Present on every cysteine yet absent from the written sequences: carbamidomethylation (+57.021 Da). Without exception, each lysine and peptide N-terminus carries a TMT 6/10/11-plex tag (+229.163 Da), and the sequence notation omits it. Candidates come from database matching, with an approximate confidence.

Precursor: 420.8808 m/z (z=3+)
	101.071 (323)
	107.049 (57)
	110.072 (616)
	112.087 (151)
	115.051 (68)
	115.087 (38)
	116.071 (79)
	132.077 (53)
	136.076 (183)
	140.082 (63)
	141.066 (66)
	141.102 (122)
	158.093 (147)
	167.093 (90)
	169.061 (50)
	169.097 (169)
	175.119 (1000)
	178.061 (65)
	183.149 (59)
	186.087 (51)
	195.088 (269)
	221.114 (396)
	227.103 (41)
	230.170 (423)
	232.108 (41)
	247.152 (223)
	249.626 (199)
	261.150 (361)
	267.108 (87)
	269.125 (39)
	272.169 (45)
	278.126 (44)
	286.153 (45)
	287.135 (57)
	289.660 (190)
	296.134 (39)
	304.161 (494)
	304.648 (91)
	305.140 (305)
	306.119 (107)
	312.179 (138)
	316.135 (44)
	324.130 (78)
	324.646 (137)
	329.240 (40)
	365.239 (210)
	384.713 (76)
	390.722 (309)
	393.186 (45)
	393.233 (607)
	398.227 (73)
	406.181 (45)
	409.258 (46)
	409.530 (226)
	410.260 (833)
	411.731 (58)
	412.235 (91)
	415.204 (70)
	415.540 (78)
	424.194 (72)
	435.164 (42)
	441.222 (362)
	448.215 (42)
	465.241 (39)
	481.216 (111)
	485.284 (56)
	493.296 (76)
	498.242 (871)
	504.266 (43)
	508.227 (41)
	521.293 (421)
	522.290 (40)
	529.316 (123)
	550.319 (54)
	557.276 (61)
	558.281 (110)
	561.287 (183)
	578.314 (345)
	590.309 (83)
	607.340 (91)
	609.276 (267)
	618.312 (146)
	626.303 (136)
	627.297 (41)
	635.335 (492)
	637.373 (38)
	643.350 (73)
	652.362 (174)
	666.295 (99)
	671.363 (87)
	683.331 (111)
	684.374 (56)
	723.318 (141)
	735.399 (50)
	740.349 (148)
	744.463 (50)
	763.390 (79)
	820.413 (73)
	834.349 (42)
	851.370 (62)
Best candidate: YQGGQGHER, confident, 99%
Modified residues: only the fixed ones | Chemical formula: C50[13C]4H82N17[15N]O17 | Monoisotopic mass: 1259.6210 Da | Share of listed intensity explained: 66% | Bonds covered: 8 of 8 | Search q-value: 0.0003 | From protein: Zinc finger NFX1-type containing 1 (ZNFX1, A0A8V1A0C1) | Species: Gallus gallus | Neutral mass: 1259.621 Da
Annotated peaks:
y1+	175.119
y2+	304.161
y3+	441.222
y3++	221.114
y4+	498.242
y4++	249.626
y5+	626.303
y7+	740.349
b1+	393.233
b2+	521.293
b3+	578.314
b4+	635.335
b5+	763.390
b6+	820.413
y1-NH3+	158.093
y2-H2O+	286.153
y2-NH3+	287.135
y3-NH3+	424.194
y4-NH3+	481.216
y5-NH3+	609.276
y5-H2O++	304.648
y5-NH3++	305.140
y6-NH3+	666.295
y7-NH3+	723.318
y8-NH3+	851.370
b2-NH3+	504.266
b3-NH3+	561.287
b4-NH3+	618.312
a1+	365.239
a2+	493.296
a3+	550.319
a4+	607.340
a5+	735.399
parent-NH3+++	415.204
internal-GG	115.051
internal-GH-CO	167.093
internal-QG	186.087
internal-GH	195.088
internal-HE	267.108
internal-GHE-H2O	306.119
internal-GHE	324.130
immonium Q	101.071
immonium H	110.072
immonium R-NH3	112.087
immonium Y	136.076
tag ion	230.170
parent-NH3+++ M+1	415.540

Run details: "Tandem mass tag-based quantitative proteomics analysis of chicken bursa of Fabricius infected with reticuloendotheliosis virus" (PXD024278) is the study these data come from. Sample source (organism): Gallus gallus. Sample details: strain: specific-pathogen-free chicken; material: bursa of Fabricius; fraction: 5. enzyme=trypsin. Tandem mass spectra were obtained on Q Exactive Plus by means of HCD fragmentation.